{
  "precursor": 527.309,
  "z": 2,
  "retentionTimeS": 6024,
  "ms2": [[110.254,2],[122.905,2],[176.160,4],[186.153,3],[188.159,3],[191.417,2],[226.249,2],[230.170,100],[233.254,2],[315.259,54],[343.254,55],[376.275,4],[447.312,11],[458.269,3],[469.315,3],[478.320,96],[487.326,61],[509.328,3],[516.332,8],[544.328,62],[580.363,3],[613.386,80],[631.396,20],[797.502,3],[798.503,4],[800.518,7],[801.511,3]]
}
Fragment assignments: no assignments
Suggested sequence: none found

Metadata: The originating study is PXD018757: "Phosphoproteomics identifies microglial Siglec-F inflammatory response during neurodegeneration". The origin of the sample is Mus musculus. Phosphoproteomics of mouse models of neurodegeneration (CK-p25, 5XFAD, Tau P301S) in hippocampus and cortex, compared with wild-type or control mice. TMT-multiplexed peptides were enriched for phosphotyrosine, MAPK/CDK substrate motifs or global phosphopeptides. Recorded for this sample: method: TMT labelled, phosphopeptide enrichment, LC-MS/MS. The enzyme used for digestion was trypsin. Acquired with HCD fragmentation.